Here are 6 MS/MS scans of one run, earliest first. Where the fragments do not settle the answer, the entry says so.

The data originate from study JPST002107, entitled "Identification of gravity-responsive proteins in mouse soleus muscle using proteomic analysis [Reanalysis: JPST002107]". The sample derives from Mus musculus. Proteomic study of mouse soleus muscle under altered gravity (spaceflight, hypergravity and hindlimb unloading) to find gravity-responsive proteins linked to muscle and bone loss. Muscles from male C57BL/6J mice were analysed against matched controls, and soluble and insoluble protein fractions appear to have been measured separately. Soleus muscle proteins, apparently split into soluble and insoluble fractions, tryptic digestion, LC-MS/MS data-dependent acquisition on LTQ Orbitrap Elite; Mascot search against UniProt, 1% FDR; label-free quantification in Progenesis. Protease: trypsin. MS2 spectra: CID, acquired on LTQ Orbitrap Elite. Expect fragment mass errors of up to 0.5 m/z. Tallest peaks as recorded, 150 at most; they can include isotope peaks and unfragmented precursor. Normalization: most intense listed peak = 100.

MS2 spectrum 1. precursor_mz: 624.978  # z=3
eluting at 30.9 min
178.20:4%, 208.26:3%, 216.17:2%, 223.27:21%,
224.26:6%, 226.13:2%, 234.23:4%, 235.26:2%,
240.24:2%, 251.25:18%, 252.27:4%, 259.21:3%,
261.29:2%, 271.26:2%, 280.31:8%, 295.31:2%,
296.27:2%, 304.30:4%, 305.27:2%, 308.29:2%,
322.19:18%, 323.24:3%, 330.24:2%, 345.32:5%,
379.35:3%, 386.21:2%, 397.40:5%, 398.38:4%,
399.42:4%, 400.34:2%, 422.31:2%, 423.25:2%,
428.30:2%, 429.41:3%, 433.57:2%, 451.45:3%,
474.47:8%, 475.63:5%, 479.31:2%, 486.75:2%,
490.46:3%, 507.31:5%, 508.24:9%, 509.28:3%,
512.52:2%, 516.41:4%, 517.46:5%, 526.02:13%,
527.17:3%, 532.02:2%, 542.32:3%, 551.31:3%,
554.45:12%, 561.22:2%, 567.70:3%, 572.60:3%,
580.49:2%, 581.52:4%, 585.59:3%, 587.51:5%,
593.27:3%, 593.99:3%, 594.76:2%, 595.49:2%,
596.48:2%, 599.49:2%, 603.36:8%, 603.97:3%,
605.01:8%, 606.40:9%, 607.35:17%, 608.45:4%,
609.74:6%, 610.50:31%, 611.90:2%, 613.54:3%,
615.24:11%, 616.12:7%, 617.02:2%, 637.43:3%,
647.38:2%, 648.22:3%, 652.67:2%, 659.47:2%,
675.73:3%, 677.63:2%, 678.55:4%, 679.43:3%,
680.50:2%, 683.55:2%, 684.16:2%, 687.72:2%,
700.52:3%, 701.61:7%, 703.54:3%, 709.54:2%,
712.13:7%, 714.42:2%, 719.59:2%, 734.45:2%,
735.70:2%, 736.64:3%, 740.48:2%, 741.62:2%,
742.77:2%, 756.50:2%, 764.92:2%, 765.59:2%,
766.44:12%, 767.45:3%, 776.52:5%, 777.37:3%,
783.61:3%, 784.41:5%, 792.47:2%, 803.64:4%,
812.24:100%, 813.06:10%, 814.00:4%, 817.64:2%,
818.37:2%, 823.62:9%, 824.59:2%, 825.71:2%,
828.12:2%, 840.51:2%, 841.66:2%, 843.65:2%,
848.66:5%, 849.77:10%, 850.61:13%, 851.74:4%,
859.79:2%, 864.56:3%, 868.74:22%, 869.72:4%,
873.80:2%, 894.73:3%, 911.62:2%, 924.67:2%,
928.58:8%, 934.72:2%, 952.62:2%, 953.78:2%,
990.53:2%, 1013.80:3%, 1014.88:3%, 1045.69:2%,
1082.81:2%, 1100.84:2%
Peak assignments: {"345.32": "y3", "603.36": "y5", "766.44": "y6", "526.02": "y8(2+)", "812.24": "y13(2+)", "868.74": "y14(2+)", "251.25": "b2", "322.19": "b3", "554.45": "b9(2+)", "849.77": "b14(2+)", "304.30": "b3-H2O", "223.27": "a2"}
Proposed peptides:
1. HIAEEAD[+57.0215]RKYEEVAR | 0.50
2. HIAEEADRK[+57.0215]YEEVAR | 0.10
3. HIAEEADRKYE[+57.0215]EVAR | 0.05
The fragments leave the site open.
Precursor neutral mass: 1871.912 Da

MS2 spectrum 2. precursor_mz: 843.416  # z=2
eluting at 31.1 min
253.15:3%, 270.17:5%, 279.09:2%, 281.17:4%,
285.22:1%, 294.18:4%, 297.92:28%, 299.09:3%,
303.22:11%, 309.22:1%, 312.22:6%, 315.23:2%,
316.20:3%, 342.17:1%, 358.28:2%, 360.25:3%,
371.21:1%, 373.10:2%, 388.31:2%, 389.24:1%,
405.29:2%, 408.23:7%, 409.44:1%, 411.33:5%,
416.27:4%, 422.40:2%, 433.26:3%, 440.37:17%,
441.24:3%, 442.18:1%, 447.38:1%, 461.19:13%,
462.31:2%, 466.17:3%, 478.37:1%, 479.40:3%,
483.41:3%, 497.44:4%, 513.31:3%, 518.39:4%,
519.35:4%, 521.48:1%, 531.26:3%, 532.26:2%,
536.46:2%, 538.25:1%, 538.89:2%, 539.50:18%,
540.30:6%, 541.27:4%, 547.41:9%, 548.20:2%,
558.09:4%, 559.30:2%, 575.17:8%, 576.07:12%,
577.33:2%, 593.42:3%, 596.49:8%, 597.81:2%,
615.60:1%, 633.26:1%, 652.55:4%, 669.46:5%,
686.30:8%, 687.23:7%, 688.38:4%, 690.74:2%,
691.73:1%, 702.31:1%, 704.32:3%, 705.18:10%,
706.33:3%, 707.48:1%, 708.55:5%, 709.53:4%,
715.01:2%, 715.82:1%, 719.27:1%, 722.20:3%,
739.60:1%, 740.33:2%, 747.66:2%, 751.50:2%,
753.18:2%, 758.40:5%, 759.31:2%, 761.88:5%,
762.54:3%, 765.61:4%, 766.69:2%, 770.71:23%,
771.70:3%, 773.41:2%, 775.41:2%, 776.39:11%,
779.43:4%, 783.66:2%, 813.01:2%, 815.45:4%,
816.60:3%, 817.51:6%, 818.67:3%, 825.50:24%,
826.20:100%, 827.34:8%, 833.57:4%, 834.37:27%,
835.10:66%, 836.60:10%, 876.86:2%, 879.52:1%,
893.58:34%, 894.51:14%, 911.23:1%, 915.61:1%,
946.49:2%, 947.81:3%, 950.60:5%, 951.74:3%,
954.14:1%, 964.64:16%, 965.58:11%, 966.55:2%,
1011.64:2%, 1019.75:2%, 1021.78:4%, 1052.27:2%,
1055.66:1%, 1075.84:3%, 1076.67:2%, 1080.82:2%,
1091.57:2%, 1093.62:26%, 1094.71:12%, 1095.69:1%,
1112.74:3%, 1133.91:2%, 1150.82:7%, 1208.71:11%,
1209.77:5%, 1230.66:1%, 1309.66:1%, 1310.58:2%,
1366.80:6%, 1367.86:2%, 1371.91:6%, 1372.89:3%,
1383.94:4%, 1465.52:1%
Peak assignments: {"303.22": "y2", "440.37": "y3", "539.50": "y4", "652.55": "y5", "836.60": "y7", "893.58": "y8", "964.64": "y9", "1093.62": "y10", "547.41": "y10(2+)", "1208.71": "y11", "779.43": "y13(2+)", "315.23": "b2", "593.42": "b4", "461.19": "b3-NH3", "575.17": "b4-H2O", "704.32": "b5-H2O", "705.18": "b5-NH3", "776.39": "b6-NH3", "770.71": "b13(2+) or y13-H2O(2+)", "834.37": "parent-H2O(2+)", "441.24": "y3 M+1", "462.31": "b3-NH3 M+1", "706.33": "b5-NH3 M+1", "894.51": "y8 M+1", "965.58": "y9 M+1", "1094.71": "y10 M+1", "1209.77": "y11 M+1"}
Proposed peptides:
1. QE[+57.0215]YDEAGPSIVHRK | 0.85
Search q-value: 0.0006
Precursor neutral mass: 1684.817 Da
Order not shown by the fragments: P8-S9, R13-K14

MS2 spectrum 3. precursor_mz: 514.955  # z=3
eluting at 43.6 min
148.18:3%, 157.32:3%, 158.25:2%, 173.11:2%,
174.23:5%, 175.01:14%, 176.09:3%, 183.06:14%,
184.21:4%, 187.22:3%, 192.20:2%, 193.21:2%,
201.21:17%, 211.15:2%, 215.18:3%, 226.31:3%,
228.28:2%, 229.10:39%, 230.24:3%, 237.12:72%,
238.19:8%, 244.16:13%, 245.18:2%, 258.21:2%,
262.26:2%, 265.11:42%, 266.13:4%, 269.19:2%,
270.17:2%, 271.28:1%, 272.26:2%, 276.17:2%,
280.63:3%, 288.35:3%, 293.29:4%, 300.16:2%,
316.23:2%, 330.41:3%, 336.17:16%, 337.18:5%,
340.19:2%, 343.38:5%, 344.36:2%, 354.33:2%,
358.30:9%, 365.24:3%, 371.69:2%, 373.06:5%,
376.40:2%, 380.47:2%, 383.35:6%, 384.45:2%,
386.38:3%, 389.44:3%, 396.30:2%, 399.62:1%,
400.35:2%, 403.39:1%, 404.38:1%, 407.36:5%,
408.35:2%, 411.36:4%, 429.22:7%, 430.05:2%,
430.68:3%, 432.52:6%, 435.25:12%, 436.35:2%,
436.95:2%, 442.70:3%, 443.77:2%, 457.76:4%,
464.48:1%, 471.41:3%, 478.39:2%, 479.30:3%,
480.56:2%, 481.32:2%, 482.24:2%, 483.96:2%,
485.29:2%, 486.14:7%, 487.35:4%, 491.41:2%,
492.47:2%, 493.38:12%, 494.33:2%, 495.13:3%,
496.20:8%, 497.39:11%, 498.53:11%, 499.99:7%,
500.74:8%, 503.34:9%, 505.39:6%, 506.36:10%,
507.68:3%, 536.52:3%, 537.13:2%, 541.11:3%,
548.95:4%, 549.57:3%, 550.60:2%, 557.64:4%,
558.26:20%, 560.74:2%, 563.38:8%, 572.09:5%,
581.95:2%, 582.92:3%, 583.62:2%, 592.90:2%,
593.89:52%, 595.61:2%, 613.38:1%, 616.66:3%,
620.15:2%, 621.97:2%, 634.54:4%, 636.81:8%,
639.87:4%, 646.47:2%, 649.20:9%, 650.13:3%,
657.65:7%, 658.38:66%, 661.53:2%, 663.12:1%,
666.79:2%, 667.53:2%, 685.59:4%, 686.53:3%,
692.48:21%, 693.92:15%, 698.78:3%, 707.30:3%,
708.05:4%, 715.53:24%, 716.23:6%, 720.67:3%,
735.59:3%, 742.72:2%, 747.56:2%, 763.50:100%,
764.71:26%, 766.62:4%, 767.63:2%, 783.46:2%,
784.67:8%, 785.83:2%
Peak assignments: {"493.38": "y9(2+)", "715.53": "y13(2+)", "229.10": "b2", "358.30": "b3", "558.26": "b5", "201.21": "a2"}
Proposed peptides:
1. LDEAEQLALK[+43.0058]GGKK | 0.35
2. LDEAEQIALK[+43.0058]GGKK | 0.35
3. LDEAEQLALKGGK[+43.0058]K | 0.20
Precursor neutral mass: 1541.843 Da

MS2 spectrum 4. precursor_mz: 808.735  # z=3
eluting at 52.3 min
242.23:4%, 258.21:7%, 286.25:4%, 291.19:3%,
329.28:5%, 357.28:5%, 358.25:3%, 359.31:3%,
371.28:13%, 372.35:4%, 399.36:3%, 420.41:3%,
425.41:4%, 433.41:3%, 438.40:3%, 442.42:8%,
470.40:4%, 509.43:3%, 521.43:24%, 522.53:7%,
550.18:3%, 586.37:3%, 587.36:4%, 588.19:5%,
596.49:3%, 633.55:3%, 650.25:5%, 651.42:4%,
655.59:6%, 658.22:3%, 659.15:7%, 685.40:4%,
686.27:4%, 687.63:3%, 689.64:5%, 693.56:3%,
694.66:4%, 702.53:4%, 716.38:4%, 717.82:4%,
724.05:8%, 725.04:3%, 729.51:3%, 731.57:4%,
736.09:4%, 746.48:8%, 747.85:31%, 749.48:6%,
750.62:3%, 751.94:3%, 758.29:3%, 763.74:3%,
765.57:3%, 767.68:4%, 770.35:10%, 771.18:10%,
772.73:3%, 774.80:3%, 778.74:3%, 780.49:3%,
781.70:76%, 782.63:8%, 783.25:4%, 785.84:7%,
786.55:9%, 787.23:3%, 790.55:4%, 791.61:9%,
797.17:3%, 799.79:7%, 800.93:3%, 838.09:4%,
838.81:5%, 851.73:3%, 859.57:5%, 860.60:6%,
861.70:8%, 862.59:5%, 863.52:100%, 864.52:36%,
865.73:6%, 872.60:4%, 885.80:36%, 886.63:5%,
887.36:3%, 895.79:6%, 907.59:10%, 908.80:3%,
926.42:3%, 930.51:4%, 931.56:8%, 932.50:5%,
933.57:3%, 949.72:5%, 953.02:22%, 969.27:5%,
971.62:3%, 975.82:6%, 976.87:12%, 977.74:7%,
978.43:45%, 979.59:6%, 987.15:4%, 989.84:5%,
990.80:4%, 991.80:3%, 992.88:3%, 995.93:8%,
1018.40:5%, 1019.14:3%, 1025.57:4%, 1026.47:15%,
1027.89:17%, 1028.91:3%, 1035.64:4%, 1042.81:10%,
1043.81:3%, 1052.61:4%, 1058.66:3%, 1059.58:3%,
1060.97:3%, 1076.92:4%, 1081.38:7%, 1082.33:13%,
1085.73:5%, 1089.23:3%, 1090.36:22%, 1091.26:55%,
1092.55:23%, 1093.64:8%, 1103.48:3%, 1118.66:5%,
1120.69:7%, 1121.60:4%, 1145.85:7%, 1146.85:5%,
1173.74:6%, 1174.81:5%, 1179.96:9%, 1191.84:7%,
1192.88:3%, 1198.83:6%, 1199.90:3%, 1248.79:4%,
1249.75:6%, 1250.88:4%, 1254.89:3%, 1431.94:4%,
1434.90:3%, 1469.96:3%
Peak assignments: {"521.43": "y4", "863.52": "y8", "978.43": "y9", "770.35": "y13(2+)", "885.80": "y16(2+)", "1027.89": "y19(2+)", "747.85": "y21(3+)", "771.18": "y22(3+)", "371.28": "b4", "470.40": "b5", "655.59": "b7", "781.70": "b15(2+)", "442.42": "a5", "372.35": "b4 M+1", "522.53": "y4 M+1", "864.52": "y8 M+1", "979.59": "y9 M+1"}
Proposed peptides:
1. LAADVGKGSSQREFN[+0.9840]GLGDC[+57.0215]LTK | 0.95
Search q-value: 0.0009
Precursor neutral mass: 2423.183 Da
Order not shown by the fragments: A3-D4, G6-K7, G8-S10, Q11-F14, G16-D19, C20-K23

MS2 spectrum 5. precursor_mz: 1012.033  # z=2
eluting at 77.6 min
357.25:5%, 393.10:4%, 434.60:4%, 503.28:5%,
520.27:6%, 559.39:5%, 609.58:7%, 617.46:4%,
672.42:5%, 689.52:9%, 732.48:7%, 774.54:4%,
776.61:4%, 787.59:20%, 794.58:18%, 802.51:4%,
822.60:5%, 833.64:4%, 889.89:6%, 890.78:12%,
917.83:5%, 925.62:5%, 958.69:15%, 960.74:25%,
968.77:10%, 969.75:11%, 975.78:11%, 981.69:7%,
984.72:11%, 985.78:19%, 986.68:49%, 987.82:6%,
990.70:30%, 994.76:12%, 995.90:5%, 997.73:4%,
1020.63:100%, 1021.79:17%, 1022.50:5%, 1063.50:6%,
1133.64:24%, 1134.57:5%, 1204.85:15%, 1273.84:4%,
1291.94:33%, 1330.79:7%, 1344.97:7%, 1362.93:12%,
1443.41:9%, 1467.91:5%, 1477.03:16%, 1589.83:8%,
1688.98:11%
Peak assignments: {"609.58": "y5", "794.58": "y7", "1020.63": "y9", "1133.64": "y10", "1204.85": "y11", "1291.94": "y12", "1362.93": "y13", "732.48": "b6", "890.78": "b8", "776.61": "y7-H2O", "1273.84": "y12-H2O", "1344.97": "y13-H2O", "802.51": "b7-NH3", "985.78": "b9-H2O", "986.68": "b9-NH3", "975.78": "a9", "987.82": "b9-NH3 M+1", "1021.79": "y9 M+1", "1134.57": "y10 M+1"}
Proposed peptides:
1. YRILN[+0.9840]ASAIPEGQFIDSK | 0.75
2. YRILNASAIPEGQFIDSK as its M+1 isotope | 0.15
Either deamidation, or the instrument picked a heavier isotope.
Precursor neutral mass: 2022.051 Da

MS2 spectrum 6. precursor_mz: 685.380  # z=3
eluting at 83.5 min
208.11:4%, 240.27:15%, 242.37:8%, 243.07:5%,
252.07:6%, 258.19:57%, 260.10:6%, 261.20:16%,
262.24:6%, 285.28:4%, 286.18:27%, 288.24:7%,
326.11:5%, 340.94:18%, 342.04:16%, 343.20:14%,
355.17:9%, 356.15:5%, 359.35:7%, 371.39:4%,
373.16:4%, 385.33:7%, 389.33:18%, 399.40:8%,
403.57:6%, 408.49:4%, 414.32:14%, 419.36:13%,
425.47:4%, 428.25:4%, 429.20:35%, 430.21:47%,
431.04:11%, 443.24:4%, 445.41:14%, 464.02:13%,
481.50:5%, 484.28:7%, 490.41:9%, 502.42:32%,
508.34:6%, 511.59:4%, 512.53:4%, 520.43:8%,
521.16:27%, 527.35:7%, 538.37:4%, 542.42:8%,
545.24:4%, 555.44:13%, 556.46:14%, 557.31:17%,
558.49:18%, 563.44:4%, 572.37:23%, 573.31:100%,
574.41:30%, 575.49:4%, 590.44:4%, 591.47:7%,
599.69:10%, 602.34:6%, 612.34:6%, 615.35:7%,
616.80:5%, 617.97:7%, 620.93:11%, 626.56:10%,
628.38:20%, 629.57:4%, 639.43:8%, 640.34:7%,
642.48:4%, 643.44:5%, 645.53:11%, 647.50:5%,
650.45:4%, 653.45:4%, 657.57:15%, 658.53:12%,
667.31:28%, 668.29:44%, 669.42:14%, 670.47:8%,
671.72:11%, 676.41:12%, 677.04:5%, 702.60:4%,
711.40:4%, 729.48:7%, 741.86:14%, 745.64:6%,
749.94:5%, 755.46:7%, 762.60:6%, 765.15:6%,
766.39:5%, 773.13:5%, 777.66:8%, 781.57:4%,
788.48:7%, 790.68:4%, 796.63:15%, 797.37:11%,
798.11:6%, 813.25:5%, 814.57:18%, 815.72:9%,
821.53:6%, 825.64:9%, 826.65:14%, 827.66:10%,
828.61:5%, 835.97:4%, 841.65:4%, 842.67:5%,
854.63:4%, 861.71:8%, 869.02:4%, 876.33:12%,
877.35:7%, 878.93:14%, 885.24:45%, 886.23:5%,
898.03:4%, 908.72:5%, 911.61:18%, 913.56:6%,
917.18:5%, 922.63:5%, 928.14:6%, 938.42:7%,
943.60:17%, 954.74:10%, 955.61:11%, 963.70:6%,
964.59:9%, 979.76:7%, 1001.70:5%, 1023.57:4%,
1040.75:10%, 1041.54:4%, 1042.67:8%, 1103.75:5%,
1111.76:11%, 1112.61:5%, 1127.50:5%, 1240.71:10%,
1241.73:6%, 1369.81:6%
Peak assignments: {"261.20": "y3", "389.33": "y4", "502.42": "y5", "573.31": "y6", "814.57": "y8", "943.60": "y9", "572.37": "y11(2+)", "885.24": "y16(2+)", "628.38": "y17(3+)", "286.18": "b2", "414.32": "b3", "527.35": "b4", "911.61": "b7", "1111.76": "b9", "556.46": "b9(2+)", "1240.71": "b10", "954.74": "b17(2+)", "555.44": "y6-H2O", "1023.57": "b8-NH3", "258.19": "a2", "620.93": "b10(2+) or y12-H2O(2+)", "796.63": "b6 or y8-H2O", "574.41": "y6 M+1", "815.72": "y8 M+1", "1112.61": "b9 M+1"}
Proposed peptides:
1. [+57.0215]-DLQLRLDEAEQLALKGGK | 0.65
2. D[+57.0215]LQLRLDEAEQLALKGGK | 0.10
The fragments leave the site open.
Precursor neutral mass: 2053.118 Da